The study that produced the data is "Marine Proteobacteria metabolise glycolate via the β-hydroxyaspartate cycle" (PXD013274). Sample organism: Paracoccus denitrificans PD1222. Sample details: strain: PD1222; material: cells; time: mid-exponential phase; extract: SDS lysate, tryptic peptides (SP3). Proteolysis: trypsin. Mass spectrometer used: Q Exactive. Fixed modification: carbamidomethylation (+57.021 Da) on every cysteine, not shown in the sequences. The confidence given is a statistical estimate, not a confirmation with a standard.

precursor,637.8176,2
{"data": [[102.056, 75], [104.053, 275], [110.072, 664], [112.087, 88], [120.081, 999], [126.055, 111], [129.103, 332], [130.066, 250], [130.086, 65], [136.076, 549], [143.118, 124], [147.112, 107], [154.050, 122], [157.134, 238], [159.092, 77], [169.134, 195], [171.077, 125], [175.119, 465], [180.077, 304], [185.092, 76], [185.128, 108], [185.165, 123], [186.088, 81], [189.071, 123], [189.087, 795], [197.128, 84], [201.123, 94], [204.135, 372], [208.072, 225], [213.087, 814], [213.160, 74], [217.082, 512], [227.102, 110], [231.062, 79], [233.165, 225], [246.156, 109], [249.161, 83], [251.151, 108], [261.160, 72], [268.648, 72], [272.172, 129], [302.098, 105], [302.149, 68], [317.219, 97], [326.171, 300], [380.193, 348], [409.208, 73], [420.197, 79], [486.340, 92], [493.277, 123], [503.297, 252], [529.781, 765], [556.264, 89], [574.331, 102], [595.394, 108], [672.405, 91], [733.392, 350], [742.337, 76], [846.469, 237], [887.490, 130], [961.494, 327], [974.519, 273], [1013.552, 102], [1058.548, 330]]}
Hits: {"SEPDLTEWLGK": "confident, 99%"}
Mods: none
Formula: C57H87N13O20
Intensity explained: 36%
Backbone bonds with an ion: 8 of 10
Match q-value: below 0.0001
Protein match: DNA topoisomerase 4 subunit A (parC, A1B539)
Residues: 718-728
Precursor neutral mass: 1273.621 Da
What each peak is:
ion	m/z
Imm-E	102.056
y1-H2O	129.103
y1-NH3	130.086
y1	147.112
Imm-W	159.092
a2	189.087
y2	204.135
b2	217.082
y3	317.219
internal PDL	326.171
y4	503.297
y9++	529.781
internal PDLTE	556.264
y6	733.392
internal PDLTEW	742.337
y7	846.469
y8	961.494
y9	1058.548